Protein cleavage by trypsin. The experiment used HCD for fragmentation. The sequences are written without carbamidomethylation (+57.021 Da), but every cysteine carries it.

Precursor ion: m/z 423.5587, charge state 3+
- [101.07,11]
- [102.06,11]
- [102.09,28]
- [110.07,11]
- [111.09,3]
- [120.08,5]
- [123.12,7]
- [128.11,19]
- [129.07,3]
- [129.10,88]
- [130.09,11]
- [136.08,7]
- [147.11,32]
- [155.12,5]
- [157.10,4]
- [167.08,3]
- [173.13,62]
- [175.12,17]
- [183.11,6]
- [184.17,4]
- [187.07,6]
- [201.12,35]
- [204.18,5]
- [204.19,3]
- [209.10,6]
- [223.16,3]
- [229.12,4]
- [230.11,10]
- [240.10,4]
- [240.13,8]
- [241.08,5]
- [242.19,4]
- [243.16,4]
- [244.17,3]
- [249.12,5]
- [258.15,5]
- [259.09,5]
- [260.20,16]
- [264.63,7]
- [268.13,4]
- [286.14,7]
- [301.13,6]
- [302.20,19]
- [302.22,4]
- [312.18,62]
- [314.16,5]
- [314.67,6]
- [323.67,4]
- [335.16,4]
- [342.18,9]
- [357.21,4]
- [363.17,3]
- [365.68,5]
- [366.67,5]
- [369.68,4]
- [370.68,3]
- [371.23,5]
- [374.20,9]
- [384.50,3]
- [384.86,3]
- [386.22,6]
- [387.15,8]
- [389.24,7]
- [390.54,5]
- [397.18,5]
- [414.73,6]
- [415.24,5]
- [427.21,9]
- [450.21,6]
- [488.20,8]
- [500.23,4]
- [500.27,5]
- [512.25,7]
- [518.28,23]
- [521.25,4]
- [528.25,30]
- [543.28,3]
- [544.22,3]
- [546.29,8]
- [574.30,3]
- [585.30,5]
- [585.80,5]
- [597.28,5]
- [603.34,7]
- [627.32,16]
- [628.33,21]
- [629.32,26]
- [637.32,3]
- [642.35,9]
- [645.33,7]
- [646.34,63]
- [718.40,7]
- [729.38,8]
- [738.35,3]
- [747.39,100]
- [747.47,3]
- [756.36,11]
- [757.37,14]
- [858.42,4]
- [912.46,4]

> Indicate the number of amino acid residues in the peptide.
The peptide has 11 residues.

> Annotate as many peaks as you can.
312.18 -> y2; 528.25 -> y4; 175.12 -> y1; 627.32 -> y5; 102.06 -> imm(E); 110.07 -> imm(H); 756.36 -> y6; 427.21 -> y3; 642.35 -> b6; 264.63 -> y4++; 512.25 -> y9-H2O++; 585.80 -> y10++ isotope; 585.30 -> y10++; 314.16 -> y5++; 390.54 -> y10+++; 369.68 -> y6-H2O++; 912.46 -> y8; 357.21 -> b3; 521.25 -> y9++; 738.35 -> y6-H2O

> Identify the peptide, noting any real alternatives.
1. VKEGVEVTDHR - 99%